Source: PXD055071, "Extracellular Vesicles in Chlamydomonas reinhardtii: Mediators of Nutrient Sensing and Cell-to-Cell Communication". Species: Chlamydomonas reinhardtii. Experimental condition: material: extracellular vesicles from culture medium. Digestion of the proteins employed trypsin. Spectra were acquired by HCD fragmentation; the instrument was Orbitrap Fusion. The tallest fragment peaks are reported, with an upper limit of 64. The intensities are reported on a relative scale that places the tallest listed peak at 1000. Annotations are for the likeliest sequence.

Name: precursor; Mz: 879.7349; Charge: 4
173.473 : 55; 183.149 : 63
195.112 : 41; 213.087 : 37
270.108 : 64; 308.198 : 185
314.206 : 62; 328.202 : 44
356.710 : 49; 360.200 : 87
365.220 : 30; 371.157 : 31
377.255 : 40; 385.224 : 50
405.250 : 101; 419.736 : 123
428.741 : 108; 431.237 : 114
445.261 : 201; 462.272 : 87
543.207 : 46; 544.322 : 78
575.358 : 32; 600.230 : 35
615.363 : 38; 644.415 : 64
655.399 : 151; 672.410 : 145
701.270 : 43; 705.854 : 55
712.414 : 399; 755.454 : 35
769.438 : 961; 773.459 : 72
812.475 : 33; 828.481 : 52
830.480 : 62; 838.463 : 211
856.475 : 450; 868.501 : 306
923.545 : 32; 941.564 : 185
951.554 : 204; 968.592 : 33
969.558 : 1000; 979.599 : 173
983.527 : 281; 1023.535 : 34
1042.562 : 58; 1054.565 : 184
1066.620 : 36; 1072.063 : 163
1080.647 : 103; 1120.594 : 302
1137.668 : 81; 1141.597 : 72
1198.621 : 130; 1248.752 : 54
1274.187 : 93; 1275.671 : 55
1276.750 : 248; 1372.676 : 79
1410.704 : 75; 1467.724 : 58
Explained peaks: y4 (360.200), y5 +A (431.237), y6 +L (544.322), y7 +A (615.363), y8 +P (712.414), y8²⁺ (356.710), y9²⁺ +G (385.224), y10 +V (868.501), y11 +D (983.527), y12 +A (1054.565), y13 +S (1141.597), y14 +G (1198.621), y16 +PD (1410.704), y16²⁺ (705.854), y17 +G (1467.724), y23²⁺ (1023.535), y24²⁺ +P (1072.063), y25²⁺ +P (1120.594), y28²⁺ +PPL (1274.187), b2 +[+229.1629]-SQ (445.261), b4 +PI (655.399), b5 +N (769.438), b6 +S (856.475), b7 +L (969.558), b8 +P (1066.620), b10 +PL (1276.750), b6-H2O (838.463), b7-H2O (951.554), a6 (828.481), a7 (941.564), a10 (1248.752), internal PP (195.112), internal PD (213.087), internal GPD (270.108), internal LPP (308.198), internal PPLG (365.220), internal TGPD (371.157), internal PPLP (405.250), internal PPPLG (462.272), internal PDGSAD (543.207), internal PPLGPI (575.358)
Possible sequences: {"[+229.1629]-SQPINSLPPLPPPLGPITGPDGSADVGPALAGGAR": "very strong"}
Modifications: a TMT 6/10/11-plex tag on the N-terminus; Calculated monoisotopic mass: 3514.8987 Da; Bonds covered: 22 of 34; Protein: Fibrocystin-L (CHLRE_07g340450v5, A0A2K3DKH4); Species: Chlamydomonas reinhardtii